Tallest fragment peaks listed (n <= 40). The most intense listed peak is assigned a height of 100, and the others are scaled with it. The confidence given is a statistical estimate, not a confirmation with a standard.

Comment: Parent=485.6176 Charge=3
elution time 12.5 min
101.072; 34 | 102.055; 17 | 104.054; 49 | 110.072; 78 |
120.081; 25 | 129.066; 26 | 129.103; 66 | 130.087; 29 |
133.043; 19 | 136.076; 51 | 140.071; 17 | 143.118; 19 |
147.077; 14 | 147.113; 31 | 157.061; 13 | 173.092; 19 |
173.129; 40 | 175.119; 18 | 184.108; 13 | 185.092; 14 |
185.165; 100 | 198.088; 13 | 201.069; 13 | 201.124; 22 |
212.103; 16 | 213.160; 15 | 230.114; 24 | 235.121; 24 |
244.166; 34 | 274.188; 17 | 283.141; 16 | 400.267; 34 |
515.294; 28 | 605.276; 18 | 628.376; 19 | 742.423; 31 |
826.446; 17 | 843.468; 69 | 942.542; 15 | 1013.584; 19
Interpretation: LVQTAVTNIDRPK
Confidence: confident, 99%
Not ruled out: none in contention
PTMs: none; Elemental formula: C63H111N19O20; Intensity explained: 48%; Taxon: Homo sapiens; Measured neutral mass: 1453.831 Da
Ions assigned: y1 = 147.113, y2 = 244.166, y3 = 400.267, y4 = 515.294, y5 = 628.376, y6 = 742.423, y7 = 843.468, y8 = 942.542, y9 = 1013.584, b2 = 213.160, y1-H2O = 129.103, y1-NH3 = 130.087, y7-NH3 = 826.446, a2 = 185.165, immonium Q = 101.072

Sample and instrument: Sample from Homo sapiens. Acquired with HCD fragmentation.